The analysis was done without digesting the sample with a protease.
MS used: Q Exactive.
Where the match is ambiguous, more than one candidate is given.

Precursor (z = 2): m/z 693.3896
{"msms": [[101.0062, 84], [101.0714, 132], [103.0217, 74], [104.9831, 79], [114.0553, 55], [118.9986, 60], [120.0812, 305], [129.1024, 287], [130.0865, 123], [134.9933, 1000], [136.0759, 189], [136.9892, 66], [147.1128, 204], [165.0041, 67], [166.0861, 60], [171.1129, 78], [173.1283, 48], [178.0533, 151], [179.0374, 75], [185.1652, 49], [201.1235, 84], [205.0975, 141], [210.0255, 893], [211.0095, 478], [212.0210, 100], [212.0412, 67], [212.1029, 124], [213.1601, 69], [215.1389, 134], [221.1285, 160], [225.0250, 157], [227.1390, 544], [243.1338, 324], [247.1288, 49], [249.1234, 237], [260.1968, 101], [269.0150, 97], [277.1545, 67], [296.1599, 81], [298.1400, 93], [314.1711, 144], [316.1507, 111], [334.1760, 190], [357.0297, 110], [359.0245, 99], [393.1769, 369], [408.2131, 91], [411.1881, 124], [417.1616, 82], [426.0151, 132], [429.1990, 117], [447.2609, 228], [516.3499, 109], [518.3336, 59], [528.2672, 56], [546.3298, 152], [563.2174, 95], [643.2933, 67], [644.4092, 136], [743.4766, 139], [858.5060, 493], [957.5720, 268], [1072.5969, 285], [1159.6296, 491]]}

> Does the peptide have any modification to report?
Yes. To be listed: acetylation on the N-terminus.

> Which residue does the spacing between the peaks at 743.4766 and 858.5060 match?
The gap comes to 115.0294. The residue that fits is aspartate (D), residue mass 115.0269.

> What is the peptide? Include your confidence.
(ac)-ALSDVDVQKQIK
Match confidence: 99%

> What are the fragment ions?
227.1390 b(2)
858.5060 y(7)
1159.6296 y(10)
129.1024 y(1)-H2O
1072.5969 y(9)
957.5720 y(8)
147.1128 y(1)
314.1711 b(3)
743.4766 y(6)
644.4092 y(5)
101.0714 immonium Q
411.1881 b(4)-H2O
130.0865 y(1)-NH3
429.1990 b(4)
316.1507 internal LSD
516.3499 y(4)
260.1968 y(2)
298.1400 internal LSD-H2O
417.1616 internal SDVD
296.1599 b(3)-H2O
643.2933 b(6)
528.2672 b(5)
114.0553 b(1)

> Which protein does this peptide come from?
Uncharacterized protein (GEV33_010743, A0A8J6L5V1), residues 2 to 13.